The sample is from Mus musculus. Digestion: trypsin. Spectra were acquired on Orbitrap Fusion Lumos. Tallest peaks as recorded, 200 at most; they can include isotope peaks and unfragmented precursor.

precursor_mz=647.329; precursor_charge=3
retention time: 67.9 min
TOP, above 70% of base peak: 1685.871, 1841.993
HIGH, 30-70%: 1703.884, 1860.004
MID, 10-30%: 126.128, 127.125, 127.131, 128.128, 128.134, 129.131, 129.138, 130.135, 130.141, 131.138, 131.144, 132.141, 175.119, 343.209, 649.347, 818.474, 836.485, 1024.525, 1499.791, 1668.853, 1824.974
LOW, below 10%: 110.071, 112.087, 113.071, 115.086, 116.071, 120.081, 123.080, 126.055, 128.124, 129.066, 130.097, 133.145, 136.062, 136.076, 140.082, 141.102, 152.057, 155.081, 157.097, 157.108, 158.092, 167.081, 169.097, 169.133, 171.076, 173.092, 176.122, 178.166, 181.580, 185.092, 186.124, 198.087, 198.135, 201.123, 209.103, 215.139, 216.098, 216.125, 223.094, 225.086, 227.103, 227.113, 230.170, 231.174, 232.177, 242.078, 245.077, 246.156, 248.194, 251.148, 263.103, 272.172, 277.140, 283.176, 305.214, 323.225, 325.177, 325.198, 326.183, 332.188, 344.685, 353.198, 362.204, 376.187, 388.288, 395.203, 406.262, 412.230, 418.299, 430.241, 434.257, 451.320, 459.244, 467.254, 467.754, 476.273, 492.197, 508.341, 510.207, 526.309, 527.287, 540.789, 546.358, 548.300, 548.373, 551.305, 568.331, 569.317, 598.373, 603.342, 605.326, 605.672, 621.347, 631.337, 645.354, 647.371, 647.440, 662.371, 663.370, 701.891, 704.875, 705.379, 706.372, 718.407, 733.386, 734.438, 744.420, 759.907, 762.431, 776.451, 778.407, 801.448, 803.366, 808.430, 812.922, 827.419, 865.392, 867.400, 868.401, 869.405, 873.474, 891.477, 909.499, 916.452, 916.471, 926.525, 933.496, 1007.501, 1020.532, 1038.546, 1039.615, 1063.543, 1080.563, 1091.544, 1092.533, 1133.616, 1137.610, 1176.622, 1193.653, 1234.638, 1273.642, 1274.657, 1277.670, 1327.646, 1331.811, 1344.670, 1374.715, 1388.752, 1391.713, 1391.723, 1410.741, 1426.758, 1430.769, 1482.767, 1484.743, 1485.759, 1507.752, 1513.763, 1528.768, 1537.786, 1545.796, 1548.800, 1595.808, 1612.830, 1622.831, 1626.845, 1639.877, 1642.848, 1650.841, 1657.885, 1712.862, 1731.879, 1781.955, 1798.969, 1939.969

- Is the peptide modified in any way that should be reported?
  Yes. To be listed: a TMTpro tag on the N-terminus and phosphorylation on S10.

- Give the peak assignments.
  175.12: y(1), 246.16: y(2), 343.21: y(3), 510.21: y(4), 803.37: y(6), 916.45: y(7), 434.26: b(1), 548.30: b(2), 649.35: b(3), 762.43: b(4), 909.50: b(5), 1024.53: b(6), 1137.61: b(7), 1430.77: b(9), 157.11: y(1)-H2O, 158.09: y(1)-NH3, 325.20: y(3)-H2O, 326.18: y(3)-NH3, 412.23: y(4)-H3PO4, 492.20: y(4)-H2O, 568.33: y(5)-H3PO4, 353.20: y(6)-H3PO4^2, 818.47: y(7)-H3PO4, 933.50: y(8)-H3PO4, 467.25: y(8)-H3PO4^2, 1080.56: y(9)-H3PO4, 540.79: y(9)-H3PO4^2, 1193.65: y(10)-H3PO4, 704.88: y(12)-H3PO4^2, 631.34: b(3)-H2O, 744.42: b(4)-H2O, 1007.50: b(6)-NH3, 1499.79: b(10)-H3PO4, 406.26: a(1), 621.35: a(3), 734.44: a(4), 1939.97: prec, 362.20: int TLF, 376.19: int LFD, 110.07: imm(H), 112.09: imm(R-NH3), 120.08: imm(F), 305.21: cleaved tag, 126.13: reporter ion, 127.13: reporter ion, 127.13: reporter ion, 128.12: reporter ion, 128.13: reporter ion, 128.13: reporter ion, 129.13: reporter ion, 129.14: reporter ion, 130.14: reporter ion, 130.14: reporter ion, 131.14: reporter ion, 131.14: reporter ion, 132.14: reporter ion, 133.15: reporter ion, 176.12: y(1) 13C, 467.75: y(8)-H3PO4^2 13C

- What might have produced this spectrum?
  (+304.21)-ENTLFDIHRS(+79.97)PAR
Est. probability: 99%

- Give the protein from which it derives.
  ATPase family, AAA domain containing 2B (Atad2b, E9Q166), residues 308 to 320.

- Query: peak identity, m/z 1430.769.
  For m/z 1430.769, the assignment is b(9): the first 9 residues (ENTLFDIHR), charge 1+.

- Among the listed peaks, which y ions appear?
  y1, y2, y3, y4, y6 and y7.

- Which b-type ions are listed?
  b1, b2, b3, b4, b5, b6, b7 and b9.